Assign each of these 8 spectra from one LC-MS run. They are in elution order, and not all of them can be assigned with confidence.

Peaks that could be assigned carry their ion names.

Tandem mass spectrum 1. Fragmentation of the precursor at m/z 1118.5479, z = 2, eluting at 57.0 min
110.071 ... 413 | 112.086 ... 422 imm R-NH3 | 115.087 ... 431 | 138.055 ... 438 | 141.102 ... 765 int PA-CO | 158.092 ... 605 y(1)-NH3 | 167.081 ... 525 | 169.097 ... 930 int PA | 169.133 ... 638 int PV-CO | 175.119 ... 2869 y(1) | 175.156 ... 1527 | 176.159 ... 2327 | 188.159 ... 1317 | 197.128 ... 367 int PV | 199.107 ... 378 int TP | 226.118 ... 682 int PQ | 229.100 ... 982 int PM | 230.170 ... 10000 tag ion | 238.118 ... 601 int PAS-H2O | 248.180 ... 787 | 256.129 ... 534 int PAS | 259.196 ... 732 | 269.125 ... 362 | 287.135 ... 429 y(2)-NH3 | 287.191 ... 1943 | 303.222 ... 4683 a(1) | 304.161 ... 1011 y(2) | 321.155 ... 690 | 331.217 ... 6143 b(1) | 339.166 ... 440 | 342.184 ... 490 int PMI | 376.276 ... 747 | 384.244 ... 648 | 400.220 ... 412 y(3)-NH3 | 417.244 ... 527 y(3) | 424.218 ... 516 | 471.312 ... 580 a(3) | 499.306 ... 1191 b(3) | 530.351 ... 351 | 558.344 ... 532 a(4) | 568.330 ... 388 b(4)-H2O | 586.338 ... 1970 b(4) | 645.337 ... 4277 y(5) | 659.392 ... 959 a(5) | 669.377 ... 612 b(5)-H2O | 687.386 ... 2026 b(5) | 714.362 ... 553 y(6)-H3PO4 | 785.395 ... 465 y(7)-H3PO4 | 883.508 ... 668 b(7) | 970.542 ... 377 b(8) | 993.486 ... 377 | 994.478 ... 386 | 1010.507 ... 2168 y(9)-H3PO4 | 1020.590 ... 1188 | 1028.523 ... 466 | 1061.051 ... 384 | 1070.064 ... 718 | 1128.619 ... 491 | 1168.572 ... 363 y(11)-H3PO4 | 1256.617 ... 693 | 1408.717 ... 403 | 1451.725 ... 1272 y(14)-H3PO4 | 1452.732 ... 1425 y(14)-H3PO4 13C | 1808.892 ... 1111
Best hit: (+229.16)-TPASTPVSGTPQAS(+79.97)PMIER
Est. probability: 0.99

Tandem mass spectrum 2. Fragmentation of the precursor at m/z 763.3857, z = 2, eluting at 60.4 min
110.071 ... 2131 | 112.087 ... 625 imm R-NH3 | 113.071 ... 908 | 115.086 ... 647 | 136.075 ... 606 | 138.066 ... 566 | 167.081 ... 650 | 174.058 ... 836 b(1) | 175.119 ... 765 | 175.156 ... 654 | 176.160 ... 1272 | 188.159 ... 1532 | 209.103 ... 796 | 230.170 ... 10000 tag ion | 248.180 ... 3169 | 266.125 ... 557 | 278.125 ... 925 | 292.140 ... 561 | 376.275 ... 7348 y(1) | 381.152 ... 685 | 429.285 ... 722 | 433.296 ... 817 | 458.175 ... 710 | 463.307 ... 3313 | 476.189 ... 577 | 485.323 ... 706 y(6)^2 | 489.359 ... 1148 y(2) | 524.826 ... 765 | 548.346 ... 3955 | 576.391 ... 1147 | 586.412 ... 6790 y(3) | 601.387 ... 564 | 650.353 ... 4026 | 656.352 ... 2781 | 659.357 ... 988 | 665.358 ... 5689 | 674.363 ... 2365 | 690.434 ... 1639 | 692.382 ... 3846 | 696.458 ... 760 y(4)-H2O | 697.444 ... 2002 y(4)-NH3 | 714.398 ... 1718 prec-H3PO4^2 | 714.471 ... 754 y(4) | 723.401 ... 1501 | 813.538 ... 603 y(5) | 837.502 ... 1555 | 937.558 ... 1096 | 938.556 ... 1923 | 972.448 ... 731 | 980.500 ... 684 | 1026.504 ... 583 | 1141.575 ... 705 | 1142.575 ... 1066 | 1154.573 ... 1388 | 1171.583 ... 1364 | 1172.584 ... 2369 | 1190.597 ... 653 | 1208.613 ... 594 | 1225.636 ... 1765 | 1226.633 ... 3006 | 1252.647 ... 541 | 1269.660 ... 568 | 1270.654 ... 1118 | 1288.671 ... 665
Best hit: (+42.01)-MDTS(+79.97)RVQPIK(+229.16)
Est. probability: 0.60
Also possible: (+42.01)-MDT(+79.97)SRVQPIK(+229.16) (confidence 0.40)

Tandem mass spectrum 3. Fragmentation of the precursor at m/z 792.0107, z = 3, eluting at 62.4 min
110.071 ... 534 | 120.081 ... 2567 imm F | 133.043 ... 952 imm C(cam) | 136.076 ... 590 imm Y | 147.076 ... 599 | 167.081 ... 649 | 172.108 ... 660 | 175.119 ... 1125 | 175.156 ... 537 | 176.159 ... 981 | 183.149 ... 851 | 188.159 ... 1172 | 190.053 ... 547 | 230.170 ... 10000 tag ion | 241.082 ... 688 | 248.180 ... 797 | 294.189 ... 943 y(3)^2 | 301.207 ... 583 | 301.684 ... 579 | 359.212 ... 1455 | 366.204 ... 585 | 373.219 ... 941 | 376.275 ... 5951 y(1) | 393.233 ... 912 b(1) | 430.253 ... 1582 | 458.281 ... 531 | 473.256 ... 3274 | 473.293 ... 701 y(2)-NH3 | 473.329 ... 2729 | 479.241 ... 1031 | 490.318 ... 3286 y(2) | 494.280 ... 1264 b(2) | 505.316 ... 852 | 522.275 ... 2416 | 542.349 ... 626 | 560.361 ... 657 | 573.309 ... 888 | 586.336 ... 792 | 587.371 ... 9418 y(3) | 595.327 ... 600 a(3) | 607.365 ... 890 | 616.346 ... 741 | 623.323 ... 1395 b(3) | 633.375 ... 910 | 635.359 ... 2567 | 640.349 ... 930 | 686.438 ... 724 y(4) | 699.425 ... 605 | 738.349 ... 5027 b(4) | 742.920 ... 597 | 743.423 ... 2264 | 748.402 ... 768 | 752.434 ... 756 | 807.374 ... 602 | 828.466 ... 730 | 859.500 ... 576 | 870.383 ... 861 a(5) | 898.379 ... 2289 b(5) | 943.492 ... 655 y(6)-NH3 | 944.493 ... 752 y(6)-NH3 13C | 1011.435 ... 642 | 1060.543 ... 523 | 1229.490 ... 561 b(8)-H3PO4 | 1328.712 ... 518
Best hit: (+229.16)-YTEDC(+57.02)FS(+79.97)DSNC(+57.02)VPNK(+229.16)
Est. probability: 0.75
Also possible: (+229.16)-YTEDC(+57.02)FSDS(+79.97)NC(+57.02)VPNK(+229.16) (confidence 0.25)

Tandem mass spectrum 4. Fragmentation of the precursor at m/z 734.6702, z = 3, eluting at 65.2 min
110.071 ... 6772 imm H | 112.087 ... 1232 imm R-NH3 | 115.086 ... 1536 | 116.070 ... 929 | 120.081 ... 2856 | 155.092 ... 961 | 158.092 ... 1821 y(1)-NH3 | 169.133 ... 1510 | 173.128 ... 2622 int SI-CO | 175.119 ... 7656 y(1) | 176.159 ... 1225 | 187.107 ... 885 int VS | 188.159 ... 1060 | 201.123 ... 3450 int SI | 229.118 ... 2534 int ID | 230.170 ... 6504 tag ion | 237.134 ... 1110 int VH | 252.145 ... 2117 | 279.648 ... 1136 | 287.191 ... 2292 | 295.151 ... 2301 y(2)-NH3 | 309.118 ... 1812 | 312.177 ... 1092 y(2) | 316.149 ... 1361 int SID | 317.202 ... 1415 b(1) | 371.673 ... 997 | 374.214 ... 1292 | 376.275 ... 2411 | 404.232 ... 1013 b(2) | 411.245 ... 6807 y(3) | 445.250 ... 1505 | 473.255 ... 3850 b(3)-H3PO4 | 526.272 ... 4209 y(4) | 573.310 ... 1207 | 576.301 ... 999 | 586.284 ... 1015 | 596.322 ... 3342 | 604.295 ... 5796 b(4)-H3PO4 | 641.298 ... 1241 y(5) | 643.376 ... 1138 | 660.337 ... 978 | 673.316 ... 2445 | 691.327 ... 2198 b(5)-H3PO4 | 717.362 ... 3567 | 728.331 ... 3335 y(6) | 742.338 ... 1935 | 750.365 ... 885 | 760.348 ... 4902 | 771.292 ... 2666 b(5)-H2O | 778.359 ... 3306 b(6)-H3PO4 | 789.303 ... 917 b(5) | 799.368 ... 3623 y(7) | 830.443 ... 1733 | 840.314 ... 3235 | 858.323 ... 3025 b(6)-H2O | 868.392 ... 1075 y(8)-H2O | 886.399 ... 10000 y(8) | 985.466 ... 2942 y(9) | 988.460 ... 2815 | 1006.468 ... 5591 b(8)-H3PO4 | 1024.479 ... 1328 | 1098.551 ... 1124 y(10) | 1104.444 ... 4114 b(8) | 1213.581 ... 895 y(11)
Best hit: (+229.16)-SSS(+79.97)MSSIDLVSASDDVHR
Est. probability: 0.95

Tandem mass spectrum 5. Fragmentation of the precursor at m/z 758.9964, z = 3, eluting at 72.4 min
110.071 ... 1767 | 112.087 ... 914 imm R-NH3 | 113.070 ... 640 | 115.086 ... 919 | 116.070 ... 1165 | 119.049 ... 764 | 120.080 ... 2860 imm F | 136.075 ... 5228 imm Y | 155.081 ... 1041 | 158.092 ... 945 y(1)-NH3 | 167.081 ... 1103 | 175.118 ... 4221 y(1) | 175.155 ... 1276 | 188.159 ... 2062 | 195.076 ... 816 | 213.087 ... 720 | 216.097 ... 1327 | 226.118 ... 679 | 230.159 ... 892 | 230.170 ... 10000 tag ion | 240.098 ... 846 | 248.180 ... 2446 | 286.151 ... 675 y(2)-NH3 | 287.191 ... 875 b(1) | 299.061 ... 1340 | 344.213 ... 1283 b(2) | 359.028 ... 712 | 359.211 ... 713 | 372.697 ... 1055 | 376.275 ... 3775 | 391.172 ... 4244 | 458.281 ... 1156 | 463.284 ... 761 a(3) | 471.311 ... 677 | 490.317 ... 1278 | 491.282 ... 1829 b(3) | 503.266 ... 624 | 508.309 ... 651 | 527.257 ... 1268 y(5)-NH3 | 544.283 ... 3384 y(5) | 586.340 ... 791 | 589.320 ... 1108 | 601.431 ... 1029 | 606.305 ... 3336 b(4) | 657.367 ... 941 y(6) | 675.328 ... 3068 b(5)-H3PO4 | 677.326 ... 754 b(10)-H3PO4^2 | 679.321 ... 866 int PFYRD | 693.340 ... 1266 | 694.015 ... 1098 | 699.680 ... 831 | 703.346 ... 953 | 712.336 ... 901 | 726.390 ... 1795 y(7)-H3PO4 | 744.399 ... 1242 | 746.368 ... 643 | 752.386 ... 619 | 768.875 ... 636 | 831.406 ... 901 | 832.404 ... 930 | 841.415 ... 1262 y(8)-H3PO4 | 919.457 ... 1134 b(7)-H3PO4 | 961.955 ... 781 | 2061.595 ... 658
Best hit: (+229.16)-GGFDS(+79.97)PFYRDS(+79.97)LPGSQR
Est. probability: 0.80
Also possible: (+229.16)-GGFDSPFY(+79.97)RDS(+79.97)LPGSQR (confidence 0.10); (+229.16)-GGFDS(+79.97)PFY(+79.97)RDSLPGSQR (confidence 0.10)

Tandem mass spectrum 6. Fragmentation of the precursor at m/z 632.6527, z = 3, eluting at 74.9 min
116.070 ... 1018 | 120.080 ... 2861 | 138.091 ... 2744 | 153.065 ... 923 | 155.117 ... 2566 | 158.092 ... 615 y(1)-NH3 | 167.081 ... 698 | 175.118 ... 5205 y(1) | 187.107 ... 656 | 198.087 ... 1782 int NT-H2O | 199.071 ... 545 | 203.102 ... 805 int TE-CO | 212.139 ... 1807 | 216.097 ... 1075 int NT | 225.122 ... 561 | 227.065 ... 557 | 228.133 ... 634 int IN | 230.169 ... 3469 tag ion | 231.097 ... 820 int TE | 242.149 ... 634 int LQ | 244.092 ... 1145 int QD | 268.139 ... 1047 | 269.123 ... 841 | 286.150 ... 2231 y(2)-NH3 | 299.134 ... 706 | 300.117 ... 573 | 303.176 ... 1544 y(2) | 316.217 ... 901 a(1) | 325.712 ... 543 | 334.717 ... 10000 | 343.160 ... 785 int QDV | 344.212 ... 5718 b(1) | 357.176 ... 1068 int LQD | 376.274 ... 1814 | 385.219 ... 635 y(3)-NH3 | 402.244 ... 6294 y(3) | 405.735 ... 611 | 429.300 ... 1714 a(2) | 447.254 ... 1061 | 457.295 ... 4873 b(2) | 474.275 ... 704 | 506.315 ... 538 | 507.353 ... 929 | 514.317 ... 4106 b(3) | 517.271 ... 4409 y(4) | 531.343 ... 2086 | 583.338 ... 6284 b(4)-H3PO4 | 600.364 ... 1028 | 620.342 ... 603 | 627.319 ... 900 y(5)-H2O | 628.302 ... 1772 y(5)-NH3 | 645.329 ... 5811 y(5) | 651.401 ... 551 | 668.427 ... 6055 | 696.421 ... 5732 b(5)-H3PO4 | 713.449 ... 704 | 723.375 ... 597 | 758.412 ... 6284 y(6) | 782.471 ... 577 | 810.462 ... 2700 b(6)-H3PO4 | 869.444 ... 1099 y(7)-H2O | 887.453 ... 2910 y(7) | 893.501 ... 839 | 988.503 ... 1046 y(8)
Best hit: (+229.16)-NLGS(+79.97)INTELQDVQR
Est. probability: 0.99

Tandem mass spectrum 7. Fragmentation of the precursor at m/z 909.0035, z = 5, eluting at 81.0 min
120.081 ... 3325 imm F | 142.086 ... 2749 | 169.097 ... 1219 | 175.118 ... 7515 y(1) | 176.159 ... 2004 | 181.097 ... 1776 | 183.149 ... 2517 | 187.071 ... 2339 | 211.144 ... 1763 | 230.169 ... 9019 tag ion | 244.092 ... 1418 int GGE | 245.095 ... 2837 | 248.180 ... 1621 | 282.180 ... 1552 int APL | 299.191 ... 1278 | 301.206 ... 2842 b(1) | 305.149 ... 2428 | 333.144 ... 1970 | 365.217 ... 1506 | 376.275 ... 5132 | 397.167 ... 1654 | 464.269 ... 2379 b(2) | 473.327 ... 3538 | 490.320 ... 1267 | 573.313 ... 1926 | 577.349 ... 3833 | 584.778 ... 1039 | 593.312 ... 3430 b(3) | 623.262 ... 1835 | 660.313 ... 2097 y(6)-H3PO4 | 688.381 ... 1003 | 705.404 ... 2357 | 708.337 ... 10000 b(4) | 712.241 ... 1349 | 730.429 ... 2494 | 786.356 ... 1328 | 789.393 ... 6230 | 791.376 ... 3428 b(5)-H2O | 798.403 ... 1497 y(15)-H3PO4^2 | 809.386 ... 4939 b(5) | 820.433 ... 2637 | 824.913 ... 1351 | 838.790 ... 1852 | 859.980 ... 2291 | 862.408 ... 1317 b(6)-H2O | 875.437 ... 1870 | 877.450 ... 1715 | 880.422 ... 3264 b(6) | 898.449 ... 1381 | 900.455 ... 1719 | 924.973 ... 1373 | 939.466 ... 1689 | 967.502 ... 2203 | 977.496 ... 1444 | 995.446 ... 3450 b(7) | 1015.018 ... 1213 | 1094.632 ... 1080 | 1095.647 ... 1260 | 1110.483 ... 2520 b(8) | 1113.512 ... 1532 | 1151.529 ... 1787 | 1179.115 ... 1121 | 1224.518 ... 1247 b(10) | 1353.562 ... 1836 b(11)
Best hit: (+229.16)-AYEDTADDGGELADERPAFPM(+15.99)VT(+79.97)APLAQPERGSMGS(+79.97)LDR
Est. probability: 0.55
Also possible: (+229.16)-AYEDTADDGGELADERPAFPM(+15.99)VTAPLAQPERGS(+79.97)MGS(+79.97)LDR (confidence 0.25); (+229.16)-AYEDTADDGGELADERPAFPM(+15.99)VT(+79.97)APLAQPERGS(+79.97)MGSLDR (confidence 0.05); anything else (confidence 0.15)

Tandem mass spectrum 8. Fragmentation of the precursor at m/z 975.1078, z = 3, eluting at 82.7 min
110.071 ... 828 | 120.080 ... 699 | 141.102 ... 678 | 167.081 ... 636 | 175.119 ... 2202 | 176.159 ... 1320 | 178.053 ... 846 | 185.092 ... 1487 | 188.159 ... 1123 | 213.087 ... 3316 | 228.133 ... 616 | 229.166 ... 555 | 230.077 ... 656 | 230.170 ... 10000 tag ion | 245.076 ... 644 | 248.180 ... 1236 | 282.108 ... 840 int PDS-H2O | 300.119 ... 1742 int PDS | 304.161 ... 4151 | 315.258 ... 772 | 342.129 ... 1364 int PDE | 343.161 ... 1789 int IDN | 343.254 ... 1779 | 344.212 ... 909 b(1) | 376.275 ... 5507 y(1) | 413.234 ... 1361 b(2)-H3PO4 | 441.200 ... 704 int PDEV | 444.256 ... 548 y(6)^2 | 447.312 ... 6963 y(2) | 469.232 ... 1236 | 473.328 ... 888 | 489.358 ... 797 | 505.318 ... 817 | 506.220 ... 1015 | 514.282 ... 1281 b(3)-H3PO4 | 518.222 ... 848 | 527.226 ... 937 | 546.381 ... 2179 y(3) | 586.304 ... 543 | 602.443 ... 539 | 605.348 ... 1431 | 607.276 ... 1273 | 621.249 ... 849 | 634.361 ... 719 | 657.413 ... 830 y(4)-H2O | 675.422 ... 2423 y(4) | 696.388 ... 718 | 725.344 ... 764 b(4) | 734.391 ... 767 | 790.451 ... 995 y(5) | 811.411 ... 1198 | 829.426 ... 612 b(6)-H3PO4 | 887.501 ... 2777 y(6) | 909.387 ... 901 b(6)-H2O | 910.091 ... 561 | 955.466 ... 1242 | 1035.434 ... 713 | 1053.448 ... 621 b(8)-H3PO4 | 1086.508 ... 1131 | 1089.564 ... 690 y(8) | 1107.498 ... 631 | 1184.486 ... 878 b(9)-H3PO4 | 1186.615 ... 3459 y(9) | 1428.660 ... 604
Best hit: (+229.16)-NS(+79.97)TLSDS(+79.97)GMIDNLPDSPDEVAK(+229.16)
Est. probability: 0.70
Also possible: (+229.16)-NS(+79.97)TLS(+79.97)DSGMIDNLPDSPDEVAK(+229.16) (confidence 0.10); (+229.16)-NST(+79.97)LSDS(+79.97)GMIDNLPDSPDEVAK(+229.16) (confidence 0.10)

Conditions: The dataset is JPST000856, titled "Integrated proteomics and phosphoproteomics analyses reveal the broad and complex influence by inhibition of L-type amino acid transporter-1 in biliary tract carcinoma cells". Derived from Homo sapiens. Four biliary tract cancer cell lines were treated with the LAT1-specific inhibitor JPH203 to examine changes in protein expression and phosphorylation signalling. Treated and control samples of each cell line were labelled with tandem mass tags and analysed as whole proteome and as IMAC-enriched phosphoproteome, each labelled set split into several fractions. Recorded for this sample: strain: KKU-213; material: biliary tract cancer cells; extract: IMAC phosphopeptide enrichment. The enzyme used for digestion was trypsin. The mass spectrometer used for acquisition was Q Exactive.